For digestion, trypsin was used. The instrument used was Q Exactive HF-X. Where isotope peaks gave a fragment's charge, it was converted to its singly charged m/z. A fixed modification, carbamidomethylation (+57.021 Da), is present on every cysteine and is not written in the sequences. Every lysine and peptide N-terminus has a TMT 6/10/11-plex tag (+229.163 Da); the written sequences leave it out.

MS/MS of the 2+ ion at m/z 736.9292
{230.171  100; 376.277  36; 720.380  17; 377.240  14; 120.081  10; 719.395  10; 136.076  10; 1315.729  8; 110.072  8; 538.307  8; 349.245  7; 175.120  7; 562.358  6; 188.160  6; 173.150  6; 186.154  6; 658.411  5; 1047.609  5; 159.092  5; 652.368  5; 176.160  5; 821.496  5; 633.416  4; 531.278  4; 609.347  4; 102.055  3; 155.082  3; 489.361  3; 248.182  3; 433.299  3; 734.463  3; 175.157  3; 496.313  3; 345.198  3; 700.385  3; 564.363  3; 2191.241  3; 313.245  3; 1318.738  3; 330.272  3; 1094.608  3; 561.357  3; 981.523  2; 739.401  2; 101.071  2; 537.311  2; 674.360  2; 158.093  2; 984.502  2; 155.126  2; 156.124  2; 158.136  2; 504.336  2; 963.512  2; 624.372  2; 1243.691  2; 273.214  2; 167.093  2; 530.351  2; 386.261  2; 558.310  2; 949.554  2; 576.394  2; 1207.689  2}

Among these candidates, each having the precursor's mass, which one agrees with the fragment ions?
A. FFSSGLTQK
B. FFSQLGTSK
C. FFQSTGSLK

Result: C, FFQSTGSLK.

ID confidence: 0.99
Ion assignments:
y1 376.277
y2 489.361
y3 576.394
y4 633.416
y5 734.463
y6 821.496
y7 949.554
b1 377.240
b3 652.368
b4 739.401
b7 984.502
a1 349.245
a2 496.313
a3 624.372
imm Q 101.071
imm F 120.081
cleaved tag 230.171